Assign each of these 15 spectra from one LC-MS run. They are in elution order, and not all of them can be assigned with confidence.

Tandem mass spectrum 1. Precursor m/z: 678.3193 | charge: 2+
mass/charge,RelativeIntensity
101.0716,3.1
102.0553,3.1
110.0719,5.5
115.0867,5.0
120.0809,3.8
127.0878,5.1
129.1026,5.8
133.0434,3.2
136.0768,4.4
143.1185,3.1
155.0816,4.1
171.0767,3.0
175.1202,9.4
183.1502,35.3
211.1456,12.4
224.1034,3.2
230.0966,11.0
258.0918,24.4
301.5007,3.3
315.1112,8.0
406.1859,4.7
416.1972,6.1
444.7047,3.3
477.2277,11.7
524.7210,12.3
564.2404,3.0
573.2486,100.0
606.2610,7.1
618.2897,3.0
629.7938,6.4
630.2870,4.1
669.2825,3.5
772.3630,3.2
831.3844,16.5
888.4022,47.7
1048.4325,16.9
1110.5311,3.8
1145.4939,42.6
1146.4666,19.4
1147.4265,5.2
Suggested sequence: PLPC(+57.02)GPQEAAC(+57.02)R
Confidence: very high
Explained intensity: 82% | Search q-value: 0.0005
Peaks accounted for:
- 101.0716: imm(Q)
- 102.0553: imm(E)
- 127.0878: GP-CO internal
- 133.0434: imm(C(cam))
- 155.0816: GP internal
- 175.1202: y1
- 183.1502: a2
- 211.1456: b2
- 230.0966: PC(+57.02)-CO internal
- 258.0918: PC(+57.02) internal
- 406.1859: y3
- 416.1972: y7^2
- 444.7047: y8^2
- 477.2277: y4
- 524.7210: y9^2
- 564.2404: y10-H2O^2
- 573.2486: y10^2
- 606.2610: y5
- 629.7938: y11^2
- 831.3844: y7
- 888.4022: y8
- 1048.4325: y9
- 1145.4939: y10

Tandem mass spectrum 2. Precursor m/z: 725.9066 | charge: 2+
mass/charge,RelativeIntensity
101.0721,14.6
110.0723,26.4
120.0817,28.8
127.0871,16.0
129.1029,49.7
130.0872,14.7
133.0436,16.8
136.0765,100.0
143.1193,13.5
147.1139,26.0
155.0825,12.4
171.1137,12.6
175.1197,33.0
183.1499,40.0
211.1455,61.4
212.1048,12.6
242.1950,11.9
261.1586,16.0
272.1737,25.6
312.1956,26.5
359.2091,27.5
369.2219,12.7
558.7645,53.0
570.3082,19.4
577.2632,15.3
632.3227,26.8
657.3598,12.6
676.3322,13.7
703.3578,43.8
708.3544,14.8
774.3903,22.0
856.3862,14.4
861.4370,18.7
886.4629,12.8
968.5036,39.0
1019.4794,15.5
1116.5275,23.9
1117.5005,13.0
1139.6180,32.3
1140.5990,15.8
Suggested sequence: PLTPGVTQGPQIDK
Confidence: moderate
Peaks accounted for:
- 101.0721: imm(Q)
- 129.1029: y1-H2O
- 130.0872: y1-NH3
- 147.1139: y1
- 183.1499: a2
- 211.1455: b2
- 312.1956: b3
- 570.3082: y11^2
- 657.3598: y6
- 886.4629: y8
- 968.5036: y9-NH3
- 1139.6180: y11

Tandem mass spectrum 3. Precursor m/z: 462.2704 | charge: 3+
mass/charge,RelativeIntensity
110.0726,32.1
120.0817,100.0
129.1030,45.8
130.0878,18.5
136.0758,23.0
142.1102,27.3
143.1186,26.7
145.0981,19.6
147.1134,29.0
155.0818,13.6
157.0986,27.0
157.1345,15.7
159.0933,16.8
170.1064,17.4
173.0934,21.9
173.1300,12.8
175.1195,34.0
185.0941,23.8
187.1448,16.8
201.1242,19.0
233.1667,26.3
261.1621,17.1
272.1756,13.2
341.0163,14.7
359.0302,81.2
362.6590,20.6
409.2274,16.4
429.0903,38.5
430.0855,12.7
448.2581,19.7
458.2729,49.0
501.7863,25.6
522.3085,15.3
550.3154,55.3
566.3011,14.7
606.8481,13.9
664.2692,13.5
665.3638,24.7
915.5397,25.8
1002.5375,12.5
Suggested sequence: ATLPSPDK(+14.02)LPGFK
Confidence: moderate
Close rivals: ATLPSPD(+14.02)KLPGFK (very low)
The site of the modification is ambiguous.
Peaks accounted for for the leading candidate:
- 120.0817: imm(F)
- 129.1030: y1-H2O
- 130.0878: y1-NH3
- 145.0981: a2
- 147.1134: y1
- 155.0818: b2-H2O
- 173.0934: b2
- 448.2581: y4
- 458.2729: y8^2
- 501.7863: y9^2
- 550.3154: y10^2
- 606.8481: y11^2
- 915.5397: y8

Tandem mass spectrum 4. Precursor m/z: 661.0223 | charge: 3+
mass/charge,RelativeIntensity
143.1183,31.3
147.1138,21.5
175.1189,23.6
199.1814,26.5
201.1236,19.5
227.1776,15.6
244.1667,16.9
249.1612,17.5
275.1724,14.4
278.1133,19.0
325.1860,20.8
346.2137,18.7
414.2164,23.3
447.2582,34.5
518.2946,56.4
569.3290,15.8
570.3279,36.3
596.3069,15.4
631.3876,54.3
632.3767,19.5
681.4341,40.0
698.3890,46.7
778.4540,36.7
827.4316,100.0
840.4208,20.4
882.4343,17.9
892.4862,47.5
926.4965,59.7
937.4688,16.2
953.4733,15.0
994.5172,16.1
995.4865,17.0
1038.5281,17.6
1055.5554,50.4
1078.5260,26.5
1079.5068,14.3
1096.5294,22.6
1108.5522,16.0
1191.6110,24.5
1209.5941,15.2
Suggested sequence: unidentified

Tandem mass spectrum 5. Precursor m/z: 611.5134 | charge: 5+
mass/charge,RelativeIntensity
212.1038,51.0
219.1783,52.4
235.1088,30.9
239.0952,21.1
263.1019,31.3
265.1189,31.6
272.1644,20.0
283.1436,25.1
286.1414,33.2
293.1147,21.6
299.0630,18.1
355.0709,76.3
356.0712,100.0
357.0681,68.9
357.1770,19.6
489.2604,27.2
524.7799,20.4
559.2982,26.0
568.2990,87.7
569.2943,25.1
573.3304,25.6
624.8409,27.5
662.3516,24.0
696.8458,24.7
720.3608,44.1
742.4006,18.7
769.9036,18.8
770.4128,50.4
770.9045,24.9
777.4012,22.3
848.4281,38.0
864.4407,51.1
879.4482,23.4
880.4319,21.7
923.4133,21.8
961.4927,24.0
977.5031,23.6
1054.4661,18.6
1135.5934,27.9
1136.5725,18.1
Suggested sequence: VADALTNAVAHVDDMPNALSALSDLH(+57.02)AHK
Confidence: very low
Close rivals: VADALTNAVAHVDDMPNALSALSDLHAH(+57.02)K (very low)
The site of the modification is ambiguous.
Peaks accounted for for the leading candidate:
- 283.1436: PNA internal
- 286.1414: b3
- 357.1770: b4
- 489.2604: y8^2
- 524.7799: y9^2
- 559.2982: y10-H2O^2
- 568.2990: y10^2
- 624.8409: y11^2
- 696.8458: b14^2
- 777.4012: y6
- 864.4407: y7
- 880.4319: y16-NH3^2
- 977.5031: y8
- 1135.5934: y10

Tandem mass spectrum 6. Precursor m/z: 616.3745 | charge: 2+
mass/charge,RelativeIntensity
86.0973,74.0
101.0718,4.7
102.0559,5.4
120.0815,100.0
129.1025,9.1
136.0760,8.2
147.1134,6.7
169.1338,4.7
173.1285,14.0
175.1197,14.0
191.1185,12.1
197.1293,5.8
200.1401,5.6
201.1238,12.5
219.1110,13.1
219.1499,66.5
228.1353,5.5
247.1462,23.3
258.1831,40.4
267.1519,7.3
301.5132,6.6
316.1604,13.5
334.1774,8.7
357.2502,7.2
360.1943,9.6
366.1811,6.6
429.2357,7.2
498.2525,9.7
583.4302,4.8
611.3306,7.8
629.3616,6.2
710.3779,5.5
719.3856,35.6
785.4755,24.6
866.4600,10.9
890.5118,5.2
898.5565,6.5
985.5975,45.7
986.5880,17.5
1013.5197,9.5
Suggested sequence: no peptide assigned

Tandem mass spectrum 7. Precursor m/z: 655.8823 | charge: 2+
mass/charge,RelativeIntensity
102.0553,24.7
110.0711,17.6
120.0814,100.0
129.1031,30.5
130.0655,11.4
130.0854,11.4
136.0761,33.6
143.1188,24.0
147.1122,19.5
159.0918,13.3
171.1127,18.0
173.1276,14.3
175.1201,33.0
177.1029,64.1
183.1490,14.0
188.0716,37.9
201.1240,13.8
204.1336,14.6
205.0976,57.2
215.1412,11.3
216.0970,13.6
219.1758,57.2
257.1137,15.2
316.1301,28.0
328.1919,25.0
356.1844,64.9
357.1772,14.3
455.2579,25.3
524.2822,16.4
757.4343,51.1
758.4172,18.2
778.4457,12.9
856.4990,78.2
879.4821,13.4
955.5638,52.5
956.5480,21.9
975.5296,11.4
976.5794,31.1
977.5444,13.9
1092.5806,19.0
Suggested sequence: (+27.99)-IDVVVNNAGILR
Confidence: very low
Peaks accounted for:
- 175.1201: y1
- 257.1137: b2
- 328.1919: a3
- 356.1844: b3
- 455.2579: b4
- 757.4343: y7
- 856.4990: y8
- 955.5638: y9

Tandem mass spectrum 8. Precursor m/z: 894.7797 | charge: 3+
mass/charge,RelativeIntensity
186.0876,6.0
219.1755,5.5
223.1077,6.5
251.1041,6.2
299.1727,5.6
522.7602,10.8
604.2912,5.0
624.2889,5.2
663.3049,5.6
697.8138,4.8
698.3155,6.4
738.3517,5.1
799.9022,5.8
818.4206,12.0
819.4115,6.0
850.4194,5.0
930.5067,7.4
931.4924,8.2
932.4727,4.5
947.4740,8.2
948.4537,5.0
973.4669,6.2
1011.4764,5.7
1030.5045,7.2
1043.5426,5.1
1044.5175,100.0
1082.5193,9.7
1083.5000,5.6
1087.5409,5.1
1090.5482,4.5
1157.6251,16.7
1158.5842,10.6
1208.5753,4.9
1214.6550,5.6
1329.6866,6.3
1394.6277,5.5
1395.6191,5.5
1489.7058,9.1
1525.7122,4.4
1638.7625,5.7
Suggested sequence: FPHLQN(+0.98)C(+57.02)LAGGESLLPETLENWR
Confidence: moderate
Close rivals: FPHLQ(+0.98)NC(+57.02)LAGGESLLPETLENWR (very low)
The site of the modification is ambiguous.
Peaks accounted for for the leading candidate:
- 186.0876: AGG internal
- 299.1727: LAGG internal
- 522.7602: y8^2
- 604.2912: y4
- 663.3049: b12^2
- 697.8138: b13-H2O^2
- 698.3155: b13-NH3^2
- 738.3517: b6
- 818.4206: y6
- 947.4740: y7
- 1011.4764: b8
- 1030.5045: y18^2
- 1044.5175: y8
- 1082.5193: b9
- 1157.6251: y9
- 1394.6277: b13-H2O
- 1395.6191: b13-NH3
- 1525.7122: b14
- 1638.7625: b15

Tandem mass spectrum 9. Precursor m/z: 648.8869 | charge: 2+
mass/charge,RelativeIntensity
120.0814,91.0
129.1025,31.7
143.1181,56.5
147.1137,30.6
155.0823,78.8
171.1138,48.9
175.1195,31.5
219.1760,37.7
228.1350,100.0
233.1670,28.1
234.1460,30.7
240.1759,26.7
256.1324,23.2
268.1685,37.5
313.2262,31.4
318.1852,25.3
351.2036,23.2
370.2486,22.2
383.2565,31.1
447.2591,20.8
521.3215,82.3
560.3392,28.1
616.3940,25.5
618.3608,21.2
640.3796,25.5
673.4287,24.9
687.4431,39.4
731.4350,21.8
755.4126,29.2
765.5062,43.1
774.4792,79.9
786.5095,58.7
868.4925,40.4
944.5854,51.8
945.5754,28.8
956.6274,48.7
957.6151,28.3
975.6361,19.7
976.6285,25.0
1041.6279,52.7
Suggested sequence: (+27.99)-NIPGITLLNVSK
Confidence: high
Explained intensity: 38% | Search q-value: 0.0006
Peaks accounted for:
- 129.1025: y1-H2O
- 147.1137: y1
- 228.1350: a2
- 234.1460: y2
- 256.1324: b2
- 268.1685: IPG internal
- 447.2591: y4
- 521.3215: y10^2
- 560.3392: y5
- 673.4287: y6
- 774.4792: y7
- 944.5854: y9
- 1041.6279: y10

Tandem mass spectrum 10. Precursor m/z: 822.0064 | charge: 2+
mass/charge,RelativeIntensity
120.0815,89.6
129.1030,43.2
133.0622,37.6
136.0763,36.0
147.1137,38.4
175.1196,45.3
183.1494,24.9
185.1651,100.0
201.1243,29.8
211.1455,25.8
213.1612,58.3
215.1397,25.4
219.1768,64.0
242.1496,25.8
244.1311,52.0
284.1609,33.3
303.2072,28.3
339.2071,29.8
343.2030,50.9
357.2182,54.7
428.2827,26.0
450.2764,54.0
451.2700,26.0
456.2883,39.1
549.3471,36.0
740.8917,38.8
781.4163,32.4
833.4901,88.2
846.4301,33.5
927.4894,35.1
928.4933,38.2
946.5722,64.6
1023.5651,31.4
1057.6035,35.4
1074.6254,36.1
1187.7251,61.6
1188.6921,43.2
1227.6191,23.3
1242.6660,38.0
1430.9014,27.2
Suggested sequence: VISGVLQLGNIVFK(+27.99)K
Confidence: high
Explained intensity: 55% | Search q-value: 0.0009
Peaks accounted for:
- 120.0815: imm(F)
- 129.1030: y1-H2O
- 147.1137: y1
- 185.1651: a2
- 201.1243: IS internal
- 213.1612: b2
- 244.1311: SGV internal
- 303.2072: y2
- 339.2071: b4-H2O
- 357.2182: b4
- 450.2764: y3
- 456.2883: b5
- 549.3471: y4
- 833.4901: y7
- 946.5722: y8
- 1057.6035: y9-NH3
- 1074.6254: y9
- 1187.7251: y10

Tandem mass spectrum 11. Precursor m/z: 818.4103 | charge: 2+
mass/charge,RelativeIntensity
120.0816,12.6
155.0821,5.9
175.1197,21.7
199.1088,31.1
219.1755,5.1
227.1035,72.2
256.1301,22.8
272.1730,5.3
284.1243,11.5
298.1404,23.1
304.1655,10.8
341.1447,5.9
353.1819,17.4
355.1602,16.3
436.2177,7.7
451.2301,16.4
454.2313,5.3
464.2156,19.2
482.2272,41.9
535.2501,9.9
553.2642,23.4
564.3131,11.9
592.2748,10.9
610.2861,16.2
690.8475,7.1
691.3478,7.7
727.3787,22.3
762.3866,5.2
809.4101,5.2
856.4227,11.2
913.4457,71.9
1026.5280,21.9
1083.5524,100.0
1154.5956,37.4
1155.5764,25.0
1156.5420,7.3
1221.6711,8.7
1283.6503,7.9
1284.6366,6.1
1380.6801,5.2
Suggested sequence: (+27.99)-LGGPEAGLGEYLFER
Confidence: high
Explained intensity: 91% | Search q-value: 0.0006
Peaks accounted for:
- 120.0816: imm(F)
- 155.0821: GP internal
- 175.1197: y1
- 199.1088: b2
- 227.1035: PE internal
- 256.1301: b3
- 284.1243: GPE internal
- 298.1404: PEA internal
- 304.1655: y2
- 341.1447: GGPE internal
- 353.1819: b4
- 355.1602: GPEA internal
- 451.2301: y3
- 454.2313: a5
- 464.2156: b5-H2O
- 482.2272: b5
- 535.2501: b6-H2O
- 553.2642: b6
- 564.3131: y4
- 592.2748: b7-H2O
- 610.2861: b7
- 690.8475: y12^2
- 691.3478: y12^2 M+1
- 727.3787: y5
- 762.3866: b9-H2O
- 809.4101: parent-H2O^2
- 856.4227: y6
- 913.4457: y7
- 1026.5280: y8
- 1083.5524: y9
- 1154.5956: y10
- 1380.6801: y12

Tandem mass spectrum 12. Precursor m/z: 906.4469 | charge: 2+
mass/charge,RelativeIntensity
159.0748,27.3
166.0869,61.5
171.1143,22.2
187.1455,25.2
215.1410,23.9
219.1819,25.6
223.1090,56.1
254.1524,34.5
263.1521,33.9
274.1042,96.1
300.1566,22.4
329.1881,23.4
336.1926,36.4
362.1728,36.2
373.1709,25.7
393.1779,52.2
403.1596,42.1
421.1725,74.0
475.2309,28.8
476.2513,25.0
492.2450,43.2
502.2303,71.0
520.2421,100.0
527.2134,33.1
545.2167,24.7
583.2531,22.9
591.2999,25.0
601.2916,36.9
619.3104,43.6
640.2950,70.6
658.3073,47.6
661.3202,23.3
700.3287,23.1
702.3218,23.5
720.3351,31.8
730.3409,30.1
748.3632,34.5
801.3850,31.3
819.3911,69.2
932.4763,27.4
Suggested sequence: SADFVVEAIGDDVGTLGF
Confidence: very high
Explained intensity: 66% | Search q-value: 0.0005 | Termini: one end was not made by the enzyme
Peaks accounted for:
- 159.0748: b2
- 166.0869: y1
- 171.1143: IG internal
- 187.1455: TL-CO internal
- 215.1410: TL internal
- 223.1090: y2
- 274.1042: b3
- 300.1566: VEA internal
- 336.1926: y3
- 362.1728: DFV internal
- 373.1709: DVGT internal
- 393.1779: a4
- 403.1596: b4-H2O
- 421.1725: b4
- 476.2513: y5-H2O
- 492.2450: a5
- 502.2303: b5-H2O
- 520.2421: b5
- 619.3104: b6
- 730.3409: b7-H2O
- 801.3850: b8-H2O
- 819.3911: b8
- 932.4763: b9

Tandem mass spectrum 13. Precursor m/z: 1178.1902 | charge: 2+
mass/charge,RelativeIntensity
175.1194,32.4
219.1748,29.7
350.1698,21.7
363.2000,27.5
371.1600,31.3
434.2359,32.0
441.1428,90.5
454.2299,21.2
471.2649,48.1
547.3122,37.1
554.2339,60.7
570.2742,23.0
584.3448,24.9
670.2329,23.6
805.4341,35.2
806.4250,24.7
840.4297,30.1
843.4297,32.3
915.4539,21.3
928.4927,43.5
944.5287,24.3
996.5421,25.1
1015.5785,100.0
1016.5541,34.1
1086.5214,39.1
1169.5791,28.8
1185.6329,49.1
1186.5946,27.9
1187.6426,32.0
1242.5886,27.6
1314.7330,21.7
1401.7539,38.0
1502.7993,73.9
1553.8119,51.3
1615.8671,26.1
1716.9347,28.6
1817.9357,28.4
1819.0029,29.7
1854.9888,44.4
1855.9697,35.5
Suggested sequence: LLTPITTLTSEQIQK(+27.99)LLASTR
Confidence: very low
Peaks accounted for:
- 175.1194: y1
- 363.2000: y3
- 434.2359: y4
- 547.3122: y5
- 584.3448: y10-H2O^2
- 944.5287: y8
- 1314.7330: y11
- 1401.7539: y12
- 1502.7993: y13
- 1615.8671: y14
- 1716.9347: y15

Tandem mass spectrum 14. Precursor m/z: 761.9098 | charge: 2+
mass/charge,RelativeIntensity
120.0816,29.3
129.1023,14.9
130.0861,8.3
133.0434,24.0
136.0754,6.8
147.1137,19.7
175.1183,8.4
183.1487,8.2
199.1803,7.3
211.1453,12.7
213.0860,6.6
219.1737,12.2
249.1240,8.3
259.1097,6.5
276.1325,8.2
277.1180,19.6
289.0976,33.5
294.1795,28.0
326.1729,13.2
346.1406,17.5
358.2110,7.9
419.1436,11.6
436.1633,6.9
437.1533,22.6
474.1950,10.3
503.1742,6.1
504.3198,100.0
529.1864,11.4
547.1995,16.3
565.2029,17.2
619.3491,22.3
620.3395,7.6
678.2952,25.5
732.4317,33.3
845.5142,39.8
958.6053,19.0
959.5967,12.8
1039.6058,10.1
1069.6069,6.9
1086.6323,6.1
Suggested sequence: (+27.99)-TFC(+57.02)QLILDPIFK
Confidence: high
Explained intensity: 81% | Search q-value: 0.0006
Peaks accounted for:
- 120.0816: imm(F)
- 129.1023: y1-H2O
- 130.0861: y1-NH3
- 133.0434: imm(C(cam))
- 147.1137: y1
- 183.1487: PI-CO internal
- 211.1453: PI internal
- 213.0860: DP internal
- 249.1240: a2
- 259.1097: b2-H2O
- 277.1180: b2
- 289.0976: C(+57.02)Q internal
- 294.1795: y2
- 326.1729: LDP internal
- 358.2110: y6-NH3^2
- 419.1436: b3-H2O
- 436.1633: FC(+57.02)Q internal
- 437.1533: b3
- 504.3198: y4
- 547.1995: b4-H2O
- 565.2029: b4
- 619.3491: y5
- 678.2952: b5
- 732.4317: y6
- 845.5142: y7
- 958.6053: y8

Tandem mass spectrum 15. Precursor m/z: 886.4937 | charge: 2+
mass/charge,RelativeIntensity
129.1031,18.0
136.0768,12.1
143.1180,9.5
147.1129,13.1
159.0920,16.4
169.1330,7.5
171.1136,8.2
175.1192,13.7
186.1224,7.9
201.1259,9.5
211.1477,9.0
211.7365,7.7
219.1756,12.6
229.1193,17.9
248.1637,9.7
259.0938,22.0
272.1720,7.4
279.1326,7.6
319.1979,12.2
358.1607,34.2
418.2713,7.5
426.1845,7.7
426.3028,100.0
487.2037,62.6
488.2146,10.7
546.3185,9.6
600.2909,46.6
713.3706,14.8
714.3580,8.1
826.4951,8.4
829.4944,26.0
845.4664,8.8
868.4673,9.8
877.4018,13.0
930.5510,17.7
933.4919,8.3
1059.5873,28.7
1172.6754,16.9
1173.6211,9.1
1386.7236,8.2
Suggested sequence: (+27.99)-TVEELLETGLIQVATK
Confidence: high
Explained intensity: 53% | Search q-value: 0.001
Peaks accounted for:
- 129.1031: y1-H2O
- 143.1180: GL-CO internal
- 147.1129: y1
- 171.1136: GL internal
- 201.1259: a2
- 229.1193: b2
- 248.1637: y2
- 259.0938: EE internal
- 319.1979: y3
- 358.1607: b3
- 418.2713: y4
- 487.2037: b4
- 546.3185: y5
- 600.2909: b5
- 713.3706: b6
- 930.5510: y9
- 1059.5873: y10
- 1172.6754: y11

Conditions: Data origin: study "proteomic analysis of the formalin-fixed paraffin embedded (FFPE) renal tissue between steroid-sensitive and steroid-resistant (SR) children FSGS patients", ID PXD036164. The sample analysed here came from Homo sapiens. Proteolytic enzyme: trypsin. Tandem mass spectra were obtained on Q Exactive HF by means of HCD fragmentation.